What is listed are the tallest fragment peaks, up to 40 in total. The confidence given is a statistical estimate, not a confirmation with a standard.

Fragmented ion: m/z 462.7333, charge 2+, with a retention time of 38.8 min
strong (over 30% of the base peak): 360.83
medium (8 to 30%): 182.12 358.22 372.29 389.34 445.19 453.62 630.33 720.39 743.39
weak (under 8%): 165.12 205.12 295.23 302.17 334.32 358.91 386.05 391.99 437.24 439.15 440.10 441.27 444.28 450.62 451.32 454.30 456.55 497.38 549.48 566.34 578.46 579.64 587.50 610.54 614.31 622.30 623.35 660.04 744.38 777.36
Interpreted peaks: 165.12 y1-NH3, 182.12 y1, 205.12 b2, 302.17 b3, 360.83 y6++, 372.29 b7++, 389.34 y7++, 437.24 y3, 453.62 precursor-H2O++, 566.34 y4, 623.35 y5, 720.39 y6, 743.39 b7, 744.38 b7 isotope, 777.36 y7
Potential peptides:
1. FGPGEVRY 99%
PTMs: none | Calculated mass: 923.4501 Da | Precursor mass error: +2.1 ppm | Matched intensity: 64% | Backbone bonds with an ion: 6 of 7 | Organism: Homo sapiens | Cleavage: one end was not made by the enzyme | Residues the ladder does not order: V6-R7

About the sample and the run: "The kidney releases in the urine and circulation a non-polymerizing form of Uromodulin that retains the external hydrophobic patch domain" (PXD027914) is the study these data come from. Source organism: Homo sapiens. Digestion enzyme: chymotrypsin. Fragmentation type: CID. Fragments were measured at unit resolution, so match them within 0.5 m/z.